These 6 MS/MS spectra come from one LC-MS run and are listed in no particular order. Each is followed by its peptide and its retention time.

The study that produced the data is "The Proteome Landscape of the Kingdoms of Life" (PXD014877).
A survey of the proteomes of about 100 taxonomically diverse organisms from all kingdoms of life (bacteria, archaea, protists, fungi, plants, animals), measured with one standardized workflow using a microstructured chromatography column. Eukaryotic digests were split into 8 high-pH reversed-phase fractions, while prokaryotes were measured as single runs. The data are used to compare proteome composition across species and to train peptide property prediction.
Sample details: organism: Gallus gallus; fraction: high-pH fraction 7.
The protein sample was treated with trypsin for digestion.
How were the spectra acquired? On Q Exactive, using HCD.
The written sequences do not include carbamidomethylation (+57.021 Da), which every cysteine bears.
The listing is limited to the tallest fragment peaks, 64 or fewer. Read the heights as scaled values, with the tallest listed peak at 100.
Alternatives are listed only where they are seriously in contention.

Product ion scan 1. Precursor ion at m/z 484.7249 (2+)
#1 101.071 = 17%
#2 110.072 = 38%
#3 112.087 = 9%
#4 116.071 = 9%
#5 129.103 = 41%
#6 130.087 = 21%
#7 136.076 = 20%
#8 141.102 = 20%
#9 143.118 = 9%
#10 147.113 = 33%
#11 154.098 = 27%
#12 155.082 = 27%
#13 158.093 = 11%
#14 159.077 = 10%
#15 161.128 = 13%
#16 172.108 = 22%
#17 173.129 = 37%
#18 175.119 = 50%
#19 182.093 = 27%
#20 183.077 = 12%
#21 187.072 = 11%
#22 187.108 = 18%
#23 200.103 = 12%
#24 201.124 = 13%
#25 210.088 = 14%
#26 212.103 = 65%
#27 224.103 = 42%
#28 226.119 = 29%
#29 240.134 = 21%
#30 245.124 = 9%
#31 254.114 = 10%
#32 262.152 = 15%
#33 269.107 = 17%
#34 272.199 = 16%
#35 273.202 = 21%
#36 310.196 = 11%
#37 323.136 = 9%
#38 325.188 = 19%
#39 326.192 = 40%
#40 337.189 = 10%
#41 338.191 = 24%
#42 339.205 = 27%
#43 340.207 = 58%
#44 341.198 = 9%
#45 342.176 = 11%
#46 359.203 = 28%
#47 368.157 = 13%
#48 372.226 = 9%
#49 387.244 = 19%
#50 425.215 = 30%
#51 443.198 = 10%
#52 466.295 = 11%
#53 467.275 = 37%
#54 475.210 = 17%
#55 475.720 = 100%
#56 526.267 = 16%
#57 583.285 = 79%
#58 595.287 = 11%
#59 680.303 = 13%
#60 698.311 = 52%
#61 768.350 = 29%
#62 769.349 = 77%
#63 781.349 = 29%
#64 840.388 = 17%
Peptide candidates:
- QAADGTYSR (confidence 0.99)
Assigned peaks:
- 101.071: a1
- 112.087: Imm-R-NH3
- 136.076: Imm-Y
- 158.093: y1-NH3
- 172.108: a2
- 175.119: y1
- 182.093: b2-H2O
- 183.077: b2-NH3
- 200.103: b2
- 245.124: y2-NH3
- 254.114: b3-NH3
- 262.152: y2
- 368.157: b4-H2O
- 425.215: y3
- 475.720: precursor-H2O++
- 526.267: y4
- 583.285: y5
- 680.303: y6-H2O
- 698.311: y6
- 769.349: y7
- 840.388: y8
RT: 22.8 min

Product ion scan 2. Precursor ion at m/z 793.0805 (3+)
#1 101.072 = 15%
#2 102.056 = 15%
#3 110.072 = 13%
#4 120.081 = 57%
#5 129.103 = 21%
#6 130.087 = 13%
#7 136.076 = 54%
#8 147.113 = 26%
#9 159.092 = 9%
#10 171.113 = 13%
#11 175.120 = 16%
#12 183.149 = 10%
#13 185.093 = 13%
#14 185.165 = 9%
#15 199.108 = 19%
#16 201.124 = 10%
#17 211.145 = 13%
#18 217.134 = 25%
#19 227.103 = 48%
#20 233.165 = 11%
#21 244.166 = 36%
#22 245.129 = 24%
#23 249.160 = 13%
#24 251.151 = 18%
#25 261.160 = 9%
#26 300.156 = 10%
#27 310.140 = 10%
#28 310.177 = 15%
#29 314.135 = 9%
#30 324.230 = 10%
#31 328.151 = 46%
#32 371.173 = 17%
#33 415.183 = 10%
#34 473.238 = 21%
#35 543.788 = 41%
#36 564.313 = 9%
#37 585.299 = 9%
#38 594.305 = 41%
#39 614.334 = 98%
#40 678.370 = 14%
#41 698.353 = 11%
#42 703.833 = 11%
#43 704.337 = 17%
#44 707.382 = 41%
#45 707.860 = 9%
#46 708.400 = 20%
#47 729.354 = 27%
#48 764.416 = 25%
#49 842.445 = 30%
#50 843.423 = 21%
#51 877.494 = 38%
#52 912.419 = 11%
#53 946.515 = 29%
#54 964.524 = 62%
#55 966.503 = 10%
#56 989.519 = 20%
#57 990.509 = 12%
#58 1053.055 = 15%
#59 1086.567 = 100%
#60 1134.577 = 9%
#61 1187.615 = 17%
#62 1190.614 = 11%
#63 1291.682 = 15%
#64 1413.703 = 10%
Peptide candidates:
- LHSQQIGLSPETPFLDPCLPK (confidence 0.99)
Assigned peaks:
- 101.072: Imm-Q
- 102.056: Imm-E
- 110.072: Imm-H
- 120.081: Imm-F
- 129.103: y1-H2O
- 130.087: y1-NH3
- 147.113: y1
- 171.113: int. IG
- 183.149: int. LP-CO
- 185.093: int. SP
- 199.108: int. TP
- 201.124: int. LS
- 211.145: int. LP
- 217.134: int. PF-CO
- 227.103: int. PE
- 233.165: int. FL-CO
- 244.166: y2
- 245.129: int. PF
- 251.151: b2
- 261.160: int. FL
- 310.140: int. PET-H2O
- 314.135: int. SPE
- 328.151: int. PET
- 371.173: int. PCL
- 415.183: int. SPET
- 473.238: int. PFLD
- 543.788: y9++
- 585.299: y10-H2O++
- 594.305: b5
- 614.334: y5
- 698.353: y12-H2O++
- 707.382: b6
- 729.354: y6
- 764.416: b7
- 842.445: y7
- 877.494: b8
- 946.515: b9-H2O
- 964.524: b9
- 989.519: y8
- 1086.567: y9
- 1187.615: y10
- 1190.614: b11
- 1291.682: b12
- 1413.703: y12
RT: 160.4 min

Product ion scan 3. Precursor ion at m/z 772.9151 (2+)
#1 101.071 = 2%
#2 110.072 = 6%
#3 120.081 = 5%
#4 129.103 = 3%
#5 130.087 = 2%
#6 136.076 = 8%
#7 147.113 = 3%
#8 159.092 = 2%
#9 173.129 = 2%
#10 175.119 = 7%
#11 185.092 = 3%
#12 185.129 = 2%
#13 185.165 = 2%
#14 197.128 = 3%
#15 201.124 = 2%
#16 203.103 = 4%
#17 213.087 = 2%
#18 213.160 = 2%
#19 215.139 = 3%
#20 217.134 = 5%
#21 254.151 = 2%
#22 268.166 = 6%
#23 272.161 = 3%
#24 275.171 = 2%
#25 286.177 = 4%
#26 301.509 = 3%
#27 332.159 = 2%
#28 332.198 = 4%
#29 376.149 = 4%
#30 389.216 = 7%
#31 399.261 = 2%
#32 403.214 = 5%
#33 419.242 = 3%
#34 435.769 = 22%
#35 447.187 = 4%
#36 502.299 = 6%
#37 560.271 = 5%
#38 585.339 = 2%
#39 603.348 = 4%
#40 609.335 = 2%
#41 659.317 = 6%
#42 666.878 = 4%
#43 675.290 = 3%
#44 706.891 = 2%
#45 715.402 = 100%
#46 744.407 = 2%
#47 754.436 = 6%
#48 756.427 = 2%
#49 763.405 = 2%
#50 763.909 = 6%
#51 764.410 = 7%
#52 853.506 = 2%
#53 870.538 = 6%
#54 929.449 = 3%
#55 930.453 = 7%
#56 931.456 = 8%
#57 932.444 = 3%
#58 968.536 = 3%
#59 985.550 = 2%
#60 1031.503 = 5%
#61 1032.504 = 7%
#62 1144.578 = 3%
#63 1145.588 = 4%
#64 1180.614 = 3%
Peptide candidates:
- DPYALDVPVRPFR (confidence 0.99)
Assigned peaks:
- 120.081: Imm-F
- 136.076: Imm-Y
- 175.119: y1
- 185.092: a2
- 185.129: int. AL
- 197.128: int. VP
- 213.087: b2
- 332.159: int. PYA
- 376.149: b3
- 419.242: y3
- 435.769: y7++
- 447.187: b4
- 560.271: b5
- 585.339: y10++
- 666.878: y11++
- 675.290: b6
- 706.891: y12-NH3++
- 715.402: y12++
- 754.436: y6-NH3
- 763.909: precursor-H2O++
- 764.410: precursor-NH3++
- 853.506: y7-NH3
- 870.538: y7
- 968.536: y8-NH3
- 985.550: y8
Looks chimeric with: LTALITPQVSDPMR/2 at m/z 771.42, with b2 215.139, b3 286.177, b4 399.261, y3 403.214, y8 929.449
RT: 136.1 min

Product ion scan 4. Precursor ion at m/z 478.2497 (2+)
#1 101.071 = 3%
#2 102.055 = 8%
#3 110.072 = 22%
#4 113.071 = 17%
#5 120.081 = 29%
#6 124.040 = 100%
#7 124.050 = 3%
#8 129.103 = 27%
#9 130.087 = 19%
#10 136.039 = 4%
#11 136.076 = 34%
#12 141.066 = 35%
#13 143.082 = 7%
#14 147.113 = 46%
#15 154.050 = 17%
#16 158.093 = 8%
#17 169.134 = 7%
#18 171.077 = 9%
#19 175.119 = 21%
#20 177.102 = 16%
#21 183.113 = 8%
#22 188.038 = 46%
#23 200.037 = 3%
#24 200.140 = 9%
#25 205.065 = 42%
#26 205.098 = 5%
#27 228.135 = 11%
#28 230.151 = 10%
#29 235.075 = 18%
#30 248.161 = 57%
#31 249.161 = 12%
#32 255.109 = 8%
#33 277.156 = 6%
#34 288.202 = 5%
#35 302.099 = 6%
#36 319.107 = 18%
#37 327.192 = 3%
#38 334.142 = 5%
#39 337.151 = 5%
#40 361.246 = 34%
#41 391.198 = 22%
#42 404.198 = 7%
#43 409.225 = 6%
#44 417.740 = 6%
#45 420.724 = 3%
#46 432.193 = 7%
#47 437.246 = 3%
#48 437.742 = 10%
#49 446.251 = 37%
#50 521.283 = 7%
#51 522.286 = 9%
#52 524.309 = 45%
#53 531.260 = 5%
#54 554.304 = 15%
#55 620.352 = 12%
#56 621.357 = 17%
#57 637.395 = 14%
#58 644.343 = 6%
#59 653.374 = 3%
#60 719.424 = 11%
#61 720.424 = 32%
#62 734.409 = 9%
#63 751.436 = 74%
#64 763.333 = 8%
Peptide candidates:
- GM(ox)NLYLTK (confidence 0.99)
Assigned peaks:
- 129.103: y1-H2O
- 130.087: y1-NH3
- 136.076: Imm-Y
- 141.066: b2-CH4SO
- 147.113: y1
- 205.065: b2
- 230.151: y2-H2O
- 248.161: y2
- 255.109: b3-CH4SO
- 319.107: b3
- 361.246: y3
- 391.198: int. NLY
- 404.198: a4
- 432.193: b4
- 446.251: precursor-CH4SO++
- 524.309: y4
- 531.260: b5-CH4SO
- 637.395: y5
- 644.343: b6-CH4SO
- 734.409: y6-NH3
- 751.436: y6
RT: 62.5 min

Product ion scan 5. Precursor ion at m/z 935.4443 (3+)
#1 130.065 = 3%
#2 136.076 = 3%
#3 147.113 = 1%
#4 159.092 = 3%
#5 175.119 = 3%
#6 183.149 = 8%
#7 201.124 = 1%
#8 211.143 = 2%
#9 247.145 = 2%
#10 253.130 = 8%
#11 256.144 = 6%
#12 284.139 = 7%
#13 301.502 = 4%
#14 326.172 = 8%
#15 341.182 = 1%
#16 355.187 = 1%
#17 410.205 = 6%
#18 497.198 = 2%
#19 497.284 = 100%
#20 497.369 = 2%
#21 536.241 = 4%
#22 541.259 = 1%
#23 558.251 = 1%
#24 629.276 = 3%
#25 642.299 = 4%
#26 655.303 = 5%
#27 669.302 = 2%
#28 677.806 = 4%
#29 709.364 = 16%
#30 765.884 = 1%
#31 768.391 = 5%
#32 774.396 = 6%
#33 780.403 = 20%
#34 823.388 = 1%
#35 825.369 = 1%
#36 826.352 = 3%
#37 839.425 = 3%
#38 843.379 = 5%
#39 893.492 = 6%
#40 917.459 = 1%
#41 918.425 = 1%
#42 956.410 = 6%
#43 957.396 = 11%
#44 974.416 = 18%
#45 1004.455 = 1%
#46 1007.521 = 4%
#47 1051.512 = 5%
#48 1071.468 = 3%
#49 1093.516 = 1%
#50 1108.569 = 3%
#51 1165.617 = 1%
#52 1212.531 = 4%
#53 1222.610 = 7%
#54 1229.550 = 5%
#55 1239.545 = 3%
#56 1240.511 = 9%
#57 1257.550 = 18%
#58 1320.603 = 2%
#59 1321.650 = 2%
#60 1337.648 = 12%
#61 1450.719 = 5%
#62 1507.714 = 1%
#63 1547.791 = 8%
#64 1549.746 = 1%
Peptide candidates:
- QNVHYSNMPWPIDGGTNIAPDPPQR (confidence 0.99)
Assigned peaks:
- 136.076: Imm-Y
- 159.092: Imm-W
- 175.119: y1
- 183.149: int. PI-CO
- 211.143: int. PI
- 256.144: int. PW-CO
- 284.139: int. PW
- 326.172: int. PID
- 355.187: y6++
- 497.284: y4
- 536.241: b9++
- 541.259: int. PIDGGT
- 629.276: b10++
- 642.299: b5
- 669.302: b11-NH3++
- 677.806: b11++
- 709.364: y6
- 765.884: y15-NH3++
- 774.396: y15++
- 780.403: y7
- 825.369: b7-H2O
- 826.352: b7-NH3
- 843.379: b7
- 893.492: y8
- 956.410: b17++
- 957.396: b8-NH3
- 974.416: b8
- 1004.455: b18-NH3++
- 1007.521: y9
- 1071.468: b9
- 1108.569: y10
- 1165.617: y11
- 1222.610: y12
- 1229.550: a10
- 1239.545: b10-H2O
- 1240.511: b10-NH3
- 1257.550: b10
- 1320.603: y13-NH3
- 1337.648: y13
- 1450.719: y14
- 1547.791: y15
RT: 141.1 min

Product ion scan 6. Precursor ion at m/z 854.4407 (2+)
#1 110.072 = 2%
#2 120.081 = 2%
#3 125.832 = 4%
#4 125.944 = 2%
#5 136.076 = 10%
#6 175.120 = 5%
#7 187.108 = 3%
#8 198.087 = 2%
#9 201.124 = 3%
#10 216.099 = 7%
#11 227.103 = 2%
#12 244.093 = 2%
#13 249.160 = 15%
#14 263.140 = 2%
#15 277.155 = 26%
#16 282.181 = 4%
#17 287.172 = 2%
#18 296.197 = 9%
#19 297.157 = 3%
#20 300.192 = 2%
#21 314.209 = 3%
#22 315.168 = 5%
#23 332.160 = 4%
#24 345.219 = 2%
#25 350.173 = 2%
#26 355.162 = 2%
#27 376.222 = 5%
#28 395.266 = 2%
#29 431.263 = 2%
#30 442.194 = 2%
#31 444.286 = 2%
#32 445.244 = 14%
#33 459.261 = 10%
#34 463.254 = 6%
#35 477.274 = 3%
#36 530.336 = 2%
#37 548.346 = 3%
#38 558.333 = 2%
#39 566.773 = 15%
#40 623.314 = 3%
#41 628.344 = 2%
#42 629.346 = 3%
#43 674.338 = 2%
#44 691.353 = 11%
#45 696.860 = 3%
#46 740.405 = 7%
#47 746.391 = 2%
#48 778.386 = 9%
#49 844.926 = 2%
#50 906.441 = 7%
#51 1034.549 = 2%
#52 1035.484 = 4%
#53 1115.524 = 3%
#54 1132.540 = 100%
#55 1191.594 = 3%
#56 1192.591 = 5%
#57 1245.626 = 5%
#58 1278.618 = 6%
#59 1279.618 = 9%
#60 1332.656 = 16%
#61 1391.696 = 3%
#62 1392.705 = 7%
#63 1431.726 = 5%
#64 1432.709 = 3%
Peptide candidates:
- LYVSLPEQSPGSQFR (confidence 0.99)
Assigned peaks:
- 120.081: Imm-F
- 136.076: Imm-Y
- 175.120: y1
- 187.108: int. VS
- 198.087: int. QS-H2O
- 201.124: int. SL
- 216.099: int. QS
- 227.103: int. PE
- 249.160: a2
- 263.140: int. YV
- 277.155: b2
- 282.181: int. VSL-H2O
- 300.192: int. VSL
- 332.160: int. YVS-H2O
- 350.173: int. YVS
- 355.162: int. PEQ
- 376.222: b3
- 442.194: int. PEQS
- 445.244: b4-H2O
- 463.254: b4
- 558.333: b5-H2O
- 566.773: y10++
- 623.314: y11++
- 691.353: y6
- 778.386: y7
- 906.441: y8
- 1035.484: y9
- 1132.540: y10
- 1245.626: y11
- 1332.656: y12
- 1431.726: y13
RT: 126.7 min